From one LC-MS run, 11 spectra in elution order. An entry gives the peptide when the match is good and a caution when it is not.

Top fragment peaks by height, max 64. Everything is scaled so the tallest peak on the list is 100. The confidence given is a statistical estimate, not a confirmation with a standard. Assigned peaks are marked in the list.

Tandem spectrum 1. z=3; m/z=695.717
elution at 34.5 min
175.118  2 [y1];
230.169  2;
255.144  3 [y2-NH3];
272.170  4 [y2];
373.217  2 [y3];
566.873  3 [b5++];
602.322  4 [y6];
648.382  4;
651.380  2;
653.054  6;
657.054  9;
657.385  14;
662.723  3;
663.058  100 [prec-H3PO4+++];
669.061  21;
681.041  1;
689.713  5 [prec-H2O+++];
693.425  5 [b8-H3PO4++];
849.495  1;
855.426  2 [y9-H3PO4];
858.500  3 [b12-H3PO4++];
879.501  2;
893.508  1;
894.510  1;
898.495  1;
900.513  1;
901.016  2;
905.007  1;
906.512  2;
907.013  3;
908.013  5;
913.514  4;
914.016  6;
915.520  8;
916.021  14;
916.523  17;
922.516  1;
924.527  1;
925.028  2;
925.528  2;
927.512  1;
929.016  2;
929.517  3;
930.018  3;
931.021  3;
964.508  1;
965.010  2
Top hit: [TMTpro]-K[TMTpro]APARPSS[Phospho]ASATPR (confidence 55%); alternatively [TMTpro]-K[TMTpro]APARPS[Phospho]SASATPR (confidence 30%); alternatively none of these (confidence 15%)
The fragments leave the site open.

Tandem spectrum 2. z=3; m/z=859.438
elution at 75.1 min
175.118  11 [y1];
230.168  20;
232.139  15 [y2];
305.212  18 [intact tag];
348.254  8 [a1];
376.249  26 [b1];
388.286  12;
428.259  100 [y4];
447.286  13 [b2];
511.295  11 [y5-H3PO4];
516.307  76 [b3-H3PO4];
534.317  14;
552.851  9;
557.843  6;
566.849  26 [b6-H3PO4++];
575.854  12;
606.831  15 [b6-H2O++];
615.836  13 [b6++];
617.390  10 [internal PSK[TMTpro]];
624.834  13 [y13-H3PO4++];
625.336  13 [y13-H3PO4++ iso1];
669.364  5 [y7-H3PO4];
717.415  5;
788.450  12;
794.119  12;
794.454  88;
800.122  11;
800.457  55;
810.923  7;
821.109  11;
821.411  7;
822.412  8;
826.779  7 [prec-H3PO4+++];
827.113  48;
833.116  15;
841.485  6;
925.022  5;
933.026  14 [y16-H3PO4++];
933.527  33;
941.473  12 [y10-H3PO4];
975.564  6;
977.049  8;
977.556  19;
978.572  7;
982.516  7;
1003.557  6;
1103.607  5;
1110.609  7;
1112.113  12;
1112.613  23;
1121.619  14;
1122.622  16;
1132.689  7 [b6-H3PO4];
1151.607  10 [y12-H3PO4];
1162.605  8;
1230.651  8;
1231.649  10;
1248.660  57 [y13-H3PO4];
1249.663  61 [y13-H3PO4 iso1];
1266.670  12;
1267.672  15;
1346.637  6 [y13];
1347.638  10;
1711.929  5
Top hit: [TMTpro]-AAS[Phospho]PSK[TMTpro]PPISNASAT[Phospho]PVGR (confidence 80%); alternatively [TMTpro]-AASPS[Phospho]K[TMTpro]PPISNASAT[Phospho]PVGR (confidence 10%); alternatively [TMTpro]-AAS[Phospho]PSK[TMTpro]PPISNAS[Phospho]ATPVGR (confidence 5%)
The fragments leave the site open.

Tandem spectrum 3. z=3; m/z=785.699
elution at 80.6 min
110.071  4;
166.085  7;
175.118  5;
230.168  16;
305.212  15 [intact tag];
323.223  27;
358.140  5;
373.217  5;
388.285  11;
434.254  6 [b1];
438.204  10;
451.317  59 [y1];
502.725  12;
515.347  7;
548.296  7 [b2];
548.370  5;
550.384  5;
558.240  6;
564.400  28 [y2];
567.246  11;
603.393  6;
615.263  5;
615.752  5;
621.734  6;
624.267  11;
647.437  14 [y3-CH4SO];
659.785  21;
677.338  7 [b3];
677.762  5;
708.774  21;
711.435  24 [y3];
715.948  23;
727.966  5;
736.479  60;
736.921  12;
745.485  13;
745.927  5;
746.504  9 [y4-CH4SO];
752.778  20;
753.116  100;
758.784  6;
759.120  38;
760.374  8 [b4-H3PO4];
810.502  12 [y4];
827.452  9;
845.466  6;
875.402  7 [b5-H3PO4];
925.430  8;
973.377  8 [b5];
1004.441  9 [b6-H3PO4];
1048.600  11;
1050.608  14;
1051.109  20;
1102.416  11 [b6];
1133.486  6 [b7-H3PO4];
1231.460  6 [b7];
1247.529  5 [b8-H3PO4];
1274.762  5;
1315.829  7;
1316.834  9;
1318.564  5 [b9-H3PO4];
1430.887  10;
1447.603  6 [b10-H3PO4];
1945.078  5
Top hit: [TMTpro]-ENET[Phospho]DEENAEVM[Oxidation]IK[TMTpro] (confidence 99%)

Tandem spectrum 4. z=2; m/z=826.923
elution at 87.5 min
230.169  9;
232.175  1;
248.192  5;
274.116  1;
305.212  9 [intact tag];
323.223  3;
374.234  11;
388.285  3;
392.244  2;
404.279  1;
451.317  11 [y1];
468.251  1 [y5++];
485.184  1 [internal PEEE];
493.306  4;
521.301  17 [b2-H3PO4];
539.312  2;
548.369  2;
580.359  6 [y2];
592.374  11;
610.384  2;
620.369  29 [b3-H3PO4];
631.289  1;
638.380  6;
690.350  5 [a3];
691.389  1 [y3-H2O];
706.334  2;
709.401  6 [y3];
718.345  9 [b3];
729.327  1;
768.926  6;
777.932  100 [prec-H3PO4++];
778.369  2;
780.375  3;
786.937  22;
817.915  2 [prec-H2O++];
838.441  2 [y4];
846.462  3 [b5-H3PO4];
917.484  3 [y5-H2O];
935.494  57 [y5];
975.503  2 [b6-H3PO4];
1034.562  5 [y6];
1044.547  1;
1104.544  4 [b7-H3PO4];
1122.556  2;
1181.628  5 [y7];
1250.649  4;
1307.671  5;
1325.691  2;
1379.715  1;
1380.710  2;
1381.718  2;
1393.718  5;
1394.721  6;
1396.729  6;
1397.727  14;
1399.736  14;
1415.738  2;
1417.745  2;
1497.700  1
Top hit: [TMTpro]-S[Phospho]FVPEEEK[TMTpro] (confidence 99%)

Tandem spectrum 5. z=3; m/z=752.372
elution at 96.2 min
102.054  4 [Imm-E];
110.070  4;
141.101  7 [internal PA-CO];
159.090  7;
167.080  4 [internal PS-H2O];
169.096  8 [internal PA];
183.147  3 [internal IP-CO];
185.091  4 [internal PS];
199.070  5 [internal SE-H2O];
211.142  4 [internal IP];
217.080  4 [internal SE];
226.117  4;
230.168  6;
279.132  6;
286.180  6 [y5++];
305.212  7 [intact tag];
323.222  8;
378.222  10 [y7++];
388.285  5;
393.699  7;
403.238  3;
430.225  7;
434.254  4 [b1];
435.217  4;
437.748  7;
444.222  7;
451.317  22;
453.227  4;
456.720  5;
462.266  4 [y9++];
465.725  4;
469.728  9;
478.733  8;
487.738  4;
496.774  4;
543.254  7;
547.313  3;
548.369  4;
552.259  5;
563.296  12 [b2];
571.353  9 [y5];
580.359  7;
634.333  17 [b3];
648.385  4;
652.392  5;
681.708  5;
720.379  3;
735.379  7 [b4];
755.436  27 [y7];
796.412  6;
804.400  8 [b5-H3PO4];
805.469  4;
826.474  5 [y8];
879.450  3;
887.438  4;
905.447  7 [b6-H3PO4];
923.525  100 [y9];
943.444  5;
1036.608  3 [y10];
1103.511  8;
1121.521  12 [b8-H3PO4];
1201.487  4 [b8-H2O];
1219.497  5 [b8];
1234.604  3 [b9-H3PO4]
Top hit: [TMTpro]-EEATS[Phospho]TSEIPAPSPIVSR (confidence 75%); alternatively [TMTpro]-EEATST[Phospho]SEIPAPSPIVSR (confidence 20%)
The fragments leave the site open.

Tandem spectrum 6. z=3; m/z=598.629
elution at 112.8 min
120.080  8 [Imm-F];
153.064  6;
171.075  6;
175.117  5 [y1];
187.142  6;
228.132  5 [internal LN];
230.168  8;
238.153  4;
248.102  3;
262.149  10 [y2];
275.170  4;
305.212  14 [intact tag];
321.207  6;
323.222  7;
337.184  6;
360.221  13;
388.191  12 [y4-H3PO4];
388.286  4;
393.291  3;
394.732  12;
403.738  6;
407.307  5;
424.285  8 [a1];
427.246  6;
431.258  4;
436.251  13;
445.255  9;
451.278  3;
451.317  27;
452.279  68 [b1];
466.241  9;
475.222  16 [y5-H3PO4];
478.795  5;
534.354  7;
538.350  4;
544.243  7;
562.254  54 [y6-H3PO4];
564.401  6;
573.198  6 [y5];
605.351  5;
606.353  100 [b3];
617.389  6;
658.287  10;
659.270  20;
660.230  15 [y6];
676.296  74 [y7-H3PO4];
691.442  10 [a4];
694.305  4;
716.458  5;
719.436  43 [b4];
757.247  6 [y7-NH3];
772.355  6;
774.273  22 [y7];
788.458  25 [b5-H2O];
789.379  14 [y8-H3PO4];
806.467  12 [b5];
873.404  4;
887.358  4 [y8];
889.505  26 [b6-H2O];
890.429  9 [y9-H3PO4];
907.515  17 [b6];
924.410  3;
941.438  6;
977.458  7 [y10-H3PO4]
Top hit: [TMTpro]-FPGLSTLNSSGS[Phospho]SR (confidence 90%); alternatively [TMTpro]-FPGLSTLNSSGSS[Phospho]R (confidence 10%)
The fragments leave the site open.

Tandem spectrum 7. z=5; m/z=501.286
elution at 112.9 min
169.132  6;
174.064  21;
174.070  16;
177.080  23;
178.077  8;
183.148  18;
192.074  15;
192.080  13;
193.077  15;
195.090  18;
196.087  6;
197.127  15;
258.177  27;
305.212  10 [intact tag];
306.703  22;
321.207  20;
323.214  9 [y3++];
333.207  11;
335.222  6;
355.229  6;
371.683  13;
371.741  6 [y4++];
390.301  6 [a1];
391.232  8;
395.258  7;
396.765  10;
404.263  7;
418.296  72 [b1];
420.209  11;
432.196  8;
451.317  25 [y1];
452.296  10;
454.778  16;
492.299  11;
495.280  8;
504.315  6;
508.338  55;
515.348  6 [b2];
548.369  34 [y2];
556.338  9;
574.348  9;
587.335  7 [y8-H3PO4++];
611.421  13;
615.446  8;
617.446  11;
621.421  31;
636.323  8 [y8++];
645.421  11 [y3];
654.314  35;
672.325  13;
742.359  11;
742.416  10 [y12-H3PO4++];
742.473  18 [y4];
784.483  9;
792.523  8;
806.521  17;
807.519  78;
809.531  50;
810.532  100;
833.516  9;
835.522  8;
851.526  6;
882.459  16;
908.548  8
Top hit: [TMTpro]-LPPPVIPGGVPHQS[Phospho]PPPK[TMTpro] (confidence 85%); alternatively none of these (confidence 15%)

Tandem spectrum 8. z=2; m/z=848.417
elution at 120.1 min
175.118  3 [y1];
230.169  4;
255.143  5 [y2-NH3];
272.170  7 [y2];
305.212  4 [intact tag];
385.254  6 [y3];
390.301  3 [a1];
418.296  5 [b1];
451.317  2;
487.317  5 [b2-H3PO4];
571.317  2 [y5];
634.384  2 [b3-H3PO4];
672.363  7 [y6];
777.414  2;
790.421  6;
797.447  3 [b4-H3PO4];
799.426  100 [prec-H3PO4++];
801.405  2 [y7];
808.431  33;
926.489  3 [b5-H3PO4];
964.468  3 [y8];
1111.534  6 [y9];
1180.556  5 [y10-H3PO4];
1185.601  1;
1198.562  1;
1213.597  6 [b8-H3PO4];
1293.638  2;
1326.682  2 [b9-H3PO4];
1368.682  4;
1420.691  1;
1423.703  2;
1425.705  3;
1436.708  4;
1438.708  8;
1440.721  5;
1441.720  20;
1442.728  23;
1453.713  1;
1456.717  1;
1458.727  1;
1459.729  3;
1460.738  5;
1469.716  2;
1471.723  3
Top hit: [TMTpro]-LS[Phospho]FYETGEIPR (confidence 99%)

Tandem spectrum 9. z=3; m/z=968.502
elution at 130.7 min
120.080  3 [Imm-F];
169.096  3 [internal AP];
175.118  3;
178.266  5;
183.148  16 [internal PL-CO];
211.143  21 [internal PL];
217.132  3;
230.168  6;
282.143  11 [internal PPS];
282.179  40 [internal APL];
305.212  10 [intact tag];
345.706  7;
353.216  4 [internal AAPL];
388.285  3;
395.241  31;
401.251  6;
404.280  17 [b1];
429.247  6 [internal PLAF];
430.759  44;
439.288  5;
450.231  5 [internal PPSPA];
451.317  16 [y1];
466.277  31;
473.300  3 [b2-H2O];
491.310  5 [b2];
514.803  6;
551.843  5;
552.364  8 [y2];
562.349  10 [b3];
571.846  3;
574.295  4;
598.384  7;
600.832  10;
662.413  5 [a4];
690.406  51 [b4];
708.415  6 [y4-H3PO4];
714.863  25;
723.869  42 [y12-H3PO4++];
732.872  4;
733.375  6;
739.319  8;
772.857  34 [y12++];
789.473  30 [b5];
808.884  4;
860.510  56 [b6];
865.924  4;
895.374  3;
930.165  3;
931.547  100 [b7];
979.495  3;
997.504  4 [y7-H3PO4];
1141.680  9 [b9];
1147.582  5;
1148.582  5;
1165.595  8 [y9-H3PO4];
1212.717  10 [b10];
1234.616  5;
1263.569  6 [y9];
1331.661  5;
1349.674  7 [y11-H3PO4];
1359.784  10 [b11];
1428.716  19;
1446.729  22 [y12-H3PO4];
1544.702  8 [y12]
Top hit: [TMTpro]-VSAQVAAPLAFPPSPASSDS[Phospho]STK[TMTpro] (confidence 45%); alternatively [TMTpro]-VSAQVAAPLAFPPSPASSDSS[Phospho]TK[TMTpro] (confidence 35%); alternatively [TMTpro]-VSAQVAAPLAFPPSPAS[Phospho]SDSSTK[TMTpro] (confidence 10%); alternatively [TMTpro]-VSAQVAAPLAFPPSPASS[Phospho]DSSTK[TMTpro] (confidence 5%)
The fragments leave the site open.

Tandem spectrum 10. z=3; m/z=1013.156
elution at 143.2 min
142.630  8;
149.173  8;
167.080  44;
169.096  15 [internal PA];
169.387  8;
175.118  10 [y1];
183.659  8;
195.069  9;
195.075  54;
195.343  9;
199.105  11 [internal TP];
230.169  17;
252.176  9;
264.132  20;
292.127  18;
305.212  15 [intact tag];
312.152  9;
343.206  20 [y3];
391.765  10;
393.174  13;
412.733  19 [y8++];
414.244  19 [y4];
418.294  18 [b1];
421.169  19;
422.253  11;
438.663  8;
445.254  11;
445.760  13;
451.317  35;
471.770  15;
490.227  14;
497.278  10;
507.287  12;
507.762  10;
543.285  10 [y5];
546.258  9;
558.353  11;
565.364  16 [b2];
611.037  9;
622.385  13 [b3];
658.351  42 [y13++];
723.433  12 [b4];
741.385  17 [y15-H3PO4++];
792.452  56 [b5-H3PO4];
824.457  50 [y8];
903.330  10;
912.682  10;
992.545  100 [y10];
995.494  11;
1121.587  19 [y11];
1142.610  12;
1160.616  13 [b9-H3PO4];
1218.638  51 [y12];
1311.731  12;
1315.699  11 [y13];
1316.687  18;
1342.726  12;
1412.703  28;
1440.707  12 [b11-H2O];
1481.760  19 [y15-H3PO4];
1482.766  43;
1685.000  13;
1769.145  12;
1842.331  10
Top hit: [TMTpro]-LFGTS[Phospho]PAAEVTPS[Phospho]PPEPAPALEAPAR (confidence 90%); alternatively [TMTpro]-LFGTS[Phospho]PAAEVT[Phospho]PSPPEPAPALEAPAR (confidence 5%)
The fragments leave the site open.

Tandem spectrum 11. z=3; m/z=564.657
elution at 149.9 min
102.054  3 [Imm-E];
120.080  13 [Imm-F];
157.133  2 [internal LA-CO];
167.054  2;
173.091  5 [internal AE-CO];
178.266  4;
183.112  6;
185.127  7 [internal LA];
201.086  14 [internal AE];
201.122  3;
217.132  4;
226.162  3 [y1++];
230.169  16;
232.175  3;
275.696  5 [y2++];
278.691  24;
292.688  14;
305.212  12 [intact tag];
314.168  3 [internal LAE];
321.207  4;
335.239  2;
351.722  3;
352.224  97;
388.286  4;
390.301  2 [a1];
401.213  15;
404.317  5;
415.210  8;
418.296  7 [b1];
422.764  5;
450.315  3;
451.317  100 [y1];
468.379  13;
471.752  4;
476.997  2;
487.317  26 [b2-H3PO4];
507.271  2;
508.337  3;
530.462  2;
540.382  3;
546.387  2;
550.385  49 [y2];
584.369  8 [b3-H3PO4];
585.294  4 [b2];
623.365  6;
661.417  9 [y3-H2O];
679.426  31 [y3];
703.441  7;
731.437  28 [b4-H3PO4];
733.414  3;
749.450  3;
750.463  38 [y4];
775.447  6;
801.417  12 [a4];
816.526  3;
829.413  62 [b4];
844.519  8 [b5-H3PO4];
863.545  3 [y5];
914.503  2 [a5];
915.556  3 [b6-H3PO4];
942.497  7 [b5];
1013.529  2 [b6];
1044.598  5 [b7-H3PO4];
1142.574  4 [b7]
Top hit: [TMTpro]-LS[Phospho]PFLAEVK[TMTpro] (confidence 99%)

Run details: Phosphoproteomics runs (pSer/pThr/pTyr) of TMT-labelled multiplexed samples, acquired in several TMT batches, each fractionated before LC-MS. Conditions of this sample: fraction: 7. The digest was prepared with trypsin. Fragment ions were generated by HCD.